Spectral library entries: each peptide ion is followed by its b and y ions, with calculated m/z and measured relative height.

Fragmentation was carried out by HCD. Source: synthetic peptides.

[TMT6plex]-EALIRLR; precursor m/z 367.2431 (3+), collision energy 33
175.1190 49 y1
222.6557 2 y3^2+
279.1977 3 y4^2+
288.2030 26 y2
335.7398 3 y5^2+
359.2128 39 b1
371.2583 29 y6^2+
406.7632 21 b5^2+
430.2499 100 b2
444.3041 3 y3
543.3340 53 b3
557.3882 2 y4
656.4180 5 b4
670.4722 2 y5
741.5094 2 y6

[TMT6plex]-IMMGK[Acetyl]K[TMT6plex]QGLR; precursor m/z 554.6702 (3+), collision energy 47
175.1190 100 y1
288.2030 5 y2
343.2543 84 b1
345.2245 16 y3
415.7741 2 y5^2+
473.2831 11 y4
474.2948 56 b2
500.8269 3 y6^2+
529.3376 4 y7^2+
594.8578 8 y8^2+
595.3637 23 b6^2+
605.3353 16 b3
659.3930 7 b7^2+
660.3781 14 y9^2+
662.3567 15 b4
687.9037 5 b8^2+
830.5410 3 y5
832.4622 13 b5
1000.6465 3 y6
1057.6680 8 y7
1188.7084 8 y8
1189.7201 4 b6
1319.7489 6 y9

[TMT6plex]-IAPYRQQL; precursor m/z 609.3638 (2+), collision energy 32
132.1019 7 y1
260.1605 6 y2
343.2543 79 b1
388.2191 5 y3
414.2914 100 b2
415.7579 47 b5^2+
479.7872 21 b6^2+
543.8165 38 b7^2+
544.3202 28 y4
674.4075 30 b4
804.4363 52 y6
830.5086 7 b5
875.4734 82 y7

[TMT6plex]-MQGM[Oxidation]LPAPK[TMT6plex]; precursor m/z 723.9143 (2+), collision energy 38
361.2107 26 b1
376.2757 20 y1
473.3285 100 y2
489.2693 16 b2
544.3656 7 y3
546.2907 16 b3
641.4184 65 y4
693.3261 14 b4
754.5024 7 y5
806.4102 9 b5
974.5001 5 b7

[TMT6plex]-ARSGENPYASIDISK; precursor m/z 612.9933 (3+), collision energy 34
147.1128 26 y1
234.1448 60 y2
347.2289 19 y3
365.7059 7 b5^2+
422.7274 16 b6^2+
462.2558 5 y4
471.2538 11 b7^2+
497.2662 2 y9^2+
552.7854 25 b8^2+
588.3040 30 b9^2+
631.8200 37 b10^2+
647.3197 2 y12^2+
662.3719 4 y6
688.3620 5 b11^2+
730.4045 4 b5
733.4091 4 y7
745.8755 100 b12^2+
802.4175 5 b13^2+
844.4474 5 b6
845.9335 4 b14^2+

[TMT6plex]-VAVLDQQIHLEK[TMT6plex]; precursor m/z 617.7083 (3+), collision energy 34
329.2386 13 b1
376.2757 35 y1
378.2343 100 y4^2+
400.2757 14 b2
434.7763 14 y5^2+
498.8056 4 y6^2+
499.3441 46 b3
505.3183 90 y2
562.8349 17 y7^2+
612.4282 36 b4
617.3613 90 b9^2+
673.9033 13 b10^2+
676.8904 4 y9^2+
727.4551 61 b5
738.4246 9 b11^2+
755.4613 80 y4
761.9432 9 y11^2+
855.5137 25 b6
868.5453 14 y5
983.5723 41 b7
996.6039 3 y6
1096.6564 28 b8
1239.6895 1 y8

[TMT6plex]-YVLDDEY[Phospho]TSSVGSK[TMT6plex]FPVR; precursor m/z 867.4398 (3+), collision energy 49
175.1190 48 y1
274.1874 2 y2
371.2401 26 y3
393.2336 100 b1
492.3019 50 b2
510.3136 3 y7^2+
518.3085 11 y4
559.8478 1 y8^2+
603.3638 2 y9^2+
605.3860 16 b3
720.4130 27 b4
835.4399 36 b5
875.5665 1 y5
962.5984 2 y6
964.4825 14 b6
1019.6199 5 y7
1118.6884 2 y8
1205.7203 3 y9
1207.5122 1 b7
1292.7524 2 y10
1393.8000 1 y11